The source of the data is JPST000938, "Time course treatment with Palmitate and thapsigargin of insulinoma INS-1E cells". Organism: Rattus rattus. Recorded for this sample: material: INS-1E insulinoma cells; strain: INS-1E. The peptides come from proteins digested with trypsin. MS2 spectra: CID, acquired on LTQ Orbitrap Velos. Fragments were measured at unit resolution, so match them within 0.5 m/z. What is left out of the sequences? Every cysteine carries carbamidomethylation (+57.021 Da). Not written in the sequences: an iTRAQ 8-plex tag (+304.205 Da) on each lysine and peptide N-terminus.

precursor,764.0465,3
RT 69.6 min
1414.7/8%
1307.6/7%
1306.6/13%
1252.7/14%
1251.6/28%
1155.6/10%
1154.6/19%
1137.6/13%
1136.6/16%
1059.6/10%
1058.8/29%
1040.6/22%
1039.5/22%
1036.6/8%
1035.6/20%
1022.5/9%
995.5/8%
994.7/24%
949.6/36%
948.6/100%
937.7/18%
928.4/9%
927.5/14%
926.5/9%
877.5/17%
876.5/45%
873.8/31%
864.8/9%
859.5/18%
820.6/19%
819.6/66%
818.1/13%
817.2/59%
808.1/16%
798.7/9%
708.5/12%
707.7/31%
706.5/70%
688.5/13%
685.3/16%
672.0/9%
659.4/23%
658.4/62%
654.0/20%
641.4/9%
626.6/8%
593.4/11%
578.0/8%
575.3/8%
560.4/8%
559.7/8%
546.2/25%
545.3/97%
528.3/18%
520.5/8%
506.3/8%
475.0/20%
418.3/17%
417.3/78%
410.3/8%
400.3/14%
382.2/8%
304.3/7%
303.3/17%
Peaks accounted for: 303.3 y2; 417.3 y3; 545.3 y4; 658.4 y5; 876.5 y6; 1039.5 y7; 520.5 y7^2; 1154.6 y8; 578.0 y8^2; 672.0 y10^2; 506.3 b2; 593.4 b3; 706.5 b4; 819.6 b5; 948.6 b6; 475.0 b6^2; 1035.6 b7; 1251.6 b9; 626.6 b9^2; 1414.7 b10; 817.2 b11^2; 873.8 b12^2; 937.7 b13^2; 994.7 b14^2; 1058.8 b15^2; 400.3 y3-NH3; 528.3 y4-NH3; 641.4 y5-NH3; 859.5 y6-NH3; 575.3 b3-H2O; 688.5 b4-H2O; 808.1 b11-H2O^2; 1136.6 b8 or y8-H2O; 418.3 y3 M+1; 546.2 y4 M+1; 659.4 y5 M+1; 820.6 b5 M+1; 877.5 y6 M+1; 949.6 b6 M+1; 1036.6 b7 M+1; 1155.6 y8 M+1; 1252.7 b9 M+1
Candidate: SNSLLESTDYW[Dioxidation]LQNQR
Chance of being right: 0.90
Also possible: nothing close
Modifications: dioxidation on W11
Molecular formula: C91[13C]7H152N27[15N]O35
Calculated monoisotopic mass: 2289.1180 Da
Matched intensity: 81%
Bonds covered: 14 of 15
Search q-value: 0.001
Protein match: A-kinase anchor protein SPHKAP (Sphkap, P0C6C0)
Protein positions: 48-63
Order not shown by the fragments: S1-N2